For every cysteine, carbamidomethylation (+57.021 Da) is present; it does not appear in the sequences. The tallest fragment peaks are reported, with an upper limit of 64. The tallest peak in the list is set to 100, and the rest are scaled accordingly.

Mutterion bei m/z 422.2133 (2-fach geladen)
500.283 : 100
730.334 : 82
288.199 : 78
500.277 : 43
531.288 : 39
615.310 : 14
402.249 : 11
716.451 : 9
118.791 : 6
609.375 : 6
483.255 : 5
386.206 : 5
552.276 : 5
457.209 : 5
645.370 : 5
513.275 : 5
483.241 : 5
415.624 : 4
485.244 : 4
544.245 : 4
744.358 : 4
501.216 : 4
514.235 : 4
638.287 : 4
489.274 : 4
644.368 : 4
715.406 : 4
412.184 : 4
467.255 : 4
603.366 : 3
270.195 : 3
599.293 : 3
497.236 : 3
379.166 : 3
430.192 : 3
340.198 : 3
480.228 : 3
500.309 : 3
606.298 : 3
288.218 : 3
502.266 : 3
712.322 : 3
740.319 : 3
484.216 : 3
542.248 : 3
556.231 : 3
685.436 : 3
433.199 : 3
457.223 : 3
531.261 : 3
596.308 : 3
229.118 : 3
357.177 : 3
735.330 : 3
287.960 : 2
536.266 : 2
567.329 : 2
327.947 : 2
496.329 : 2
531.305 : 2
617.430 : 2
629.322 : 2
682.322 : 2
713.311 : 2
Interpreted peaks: 288.199 -> y(2) +LR, 500.283 -> y(4) +PD, 615.310 -> y(5) +D, 730.334 -> y(6) +D, 229.118 -> b(2) +LD, 556.231 -> b(5) +DPD, 270.195 -> y(2)-H2O, 386.206 -> y(3)-NH3, 483.255 -> y(4)-NH3, 712.322 -> y(6)-H2O, 713.311 -> y(6)-NH3
Best match: LDDPDLR
Conf.: fairly confident
Modifications: none; Elemental formula: C35H58N10O14; Theoretical neutral mass: 842.4134 Da; Explained intensity: 53%; Measured neutral mass: 842.412 Da; Order not shown by the fragments: P4-D5, L6-R7

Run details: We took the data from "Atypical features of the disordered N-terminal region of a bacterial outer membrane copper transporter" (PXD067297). The sample analysed here came from Caulobacter vibrioides NA1000. Conditions of this sample: strain: NA1000; medium: PYE. The proteins underwent trypsin digestion. The experiment used timsTOF Pro as its mass spectrometer.